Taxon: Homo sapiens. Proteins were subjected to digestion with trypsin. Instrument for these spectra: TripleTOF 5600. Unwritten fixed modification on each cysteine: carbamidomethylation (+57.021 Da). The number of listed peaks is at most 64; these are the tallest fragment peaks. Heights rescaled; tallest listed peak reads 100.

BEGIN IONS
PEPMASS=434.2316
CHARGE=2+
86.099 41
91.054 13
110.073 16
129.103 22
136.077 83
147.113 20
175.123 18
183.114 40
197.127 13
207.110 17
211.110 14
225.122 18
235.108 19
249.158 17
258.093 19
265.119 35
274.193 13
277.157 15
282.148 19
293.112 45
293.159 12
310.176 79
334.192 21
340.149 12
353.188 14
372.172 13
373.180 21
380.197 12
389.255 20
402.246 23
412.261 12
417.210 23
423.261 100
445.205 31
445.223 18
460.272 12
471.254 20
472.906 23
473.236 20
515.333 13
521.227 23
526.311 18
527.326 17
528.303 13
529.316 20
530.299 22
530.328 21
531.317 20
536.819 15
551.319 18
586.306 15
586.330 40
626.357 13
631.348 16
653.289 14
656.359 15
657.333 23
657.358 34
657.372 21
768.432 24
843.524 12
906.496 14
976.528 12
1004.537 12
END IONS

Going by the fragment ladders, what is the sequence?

Given a precursor m/z of 434.2316 and a charge of 2+, the neutral mass equals 866.449 Da.

The y series is read from the C-terminus and starts from water plus a proton (19.018):
y1 147.113: +128.095 = K
y2 310.176: +163.063 = Y
y3 423.261: +113.085 = L/I
y4 586.330: +163.069 = Y
y5 657.358: +71.028 = A
End of the y ladder to MH+: 210.10 = unidentified residues

Beginning at a proton (1.007), read the b ions from the N-terminus:
b ion 211.110: +210.103 = unidentified residues
b ion 282.148: +71.038 = A
b ion 445.205: +163.057 = Y
Delta mass, final b ion to full peptide (MH+ minus water): 404.24 = unidentified residues

Result: [210.103]AYLYK, incomplete where a mass is shown. I and L are not distinguished.

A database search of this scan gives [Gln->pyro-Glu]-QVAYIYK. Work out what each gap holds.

Gap 210.103 -> [Gln->pyro-Glu]-QV (210.100)
Calculated mass 866.454 Da; observed 866.449 Da.

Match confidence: almost certain
Identified fragments:
m/z 147.113: y1
m/z 310.176: y2
m/z 423.261: y3
m/z 586.330: y4
m/z 657.358: y5
m/z 211.110: b2
m/z 282.148: b3
m/z 445.205: b4
m/z 129.103: y1-H2O
m/z 265.119: b3-NH3
m/z 183.114: a2
m/z 136.077: imm Y